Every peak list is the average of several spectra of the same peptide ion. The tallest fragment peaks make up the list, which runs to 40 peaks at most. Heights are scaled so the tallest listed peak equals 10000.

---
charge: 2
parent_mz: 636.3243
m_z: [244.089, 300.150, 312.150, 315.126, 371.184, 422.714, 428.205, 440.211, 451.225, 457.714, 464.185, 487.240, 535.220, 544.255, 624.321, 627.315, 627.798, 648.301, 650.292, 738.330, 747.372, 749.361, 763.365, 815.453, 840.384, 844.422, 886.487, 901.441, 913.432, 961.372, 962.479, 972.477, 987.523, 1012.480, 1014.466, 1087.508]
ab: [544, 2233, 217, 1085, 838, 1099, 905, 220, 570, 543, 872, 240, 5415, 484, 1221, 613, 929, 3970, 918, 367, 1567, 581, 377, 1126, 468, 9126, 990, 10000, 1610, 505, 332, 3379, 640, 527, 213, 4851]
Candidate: ALDAGPVIAC[+57.0215]ER - 0.99
Mods: carbamidomethylation on C10 | Calculated monoisotopic mass: 1270.6340 Da | Bonds covered: 8 of 11 | Order not shown by the fragments: A1-L2, C10-R12
Peak assignments: 244.089 is int(DAG), 300.150 is b3, 371.184 is b4, 422.714 is y7 2+, 428.205 is b5, 451.225 is y8 2+, 464.185 is y3, 535.220 is y4, 544.255 is y10 2+, 624.321 is b7, 627.315 is parent-H2O 2+, 627.798 is parent-NH3 2+, 648.301 is y5, 747.372 is y6, 844.422 is y7, 901.441 is y8, 972.477 is y9, 1087.508 is y10

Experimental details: Species: Zea mays. Fragmentation mode: CID.